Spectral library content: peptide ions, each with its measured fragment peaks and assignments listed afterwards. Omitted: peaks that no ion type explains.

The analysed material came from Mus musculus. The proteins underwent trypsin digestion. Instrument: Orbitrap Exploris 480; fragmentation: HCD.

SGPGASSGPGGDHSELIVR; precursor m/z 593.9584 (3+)
* 155.082 → 0.514 [GP internal]
* 175.119 → 0.287 [y(1)]
* 427.245 → 0.195 [y(7)(2+)]
* 545.943 → 0.507 [y(17)(3+)]
* 546.277 → 0.760 [y(17)(3+) 13C]
* 587.961 → 0.291 [parent-H2O(3+)]
* 590.307 → 0.806 [y(11)(2+)]
* 618.817 → 0.862 [y(12)(2+)]
* 662.337 → 0.842 [y(13)(2+)]
* 696.856 → 0.226 [y(14)-H2O(2+)]
* 705.854 → 1.000 [y(14)(2+)]
* 716.426 → 0.301 [y(6)]
* 741.371 → 0.260 [y(15)(2+)]
* 769.885 → 0.696 [y(16)(2+)]
* 853.500 → 0.265 [y(7)]
* 1025.528 → 0.170 [y(9)]
* 1082.554 → 0.195 [y(10)]
* 1179.615 → 0.241 [y(11)]
Estimated confidence: high, 99%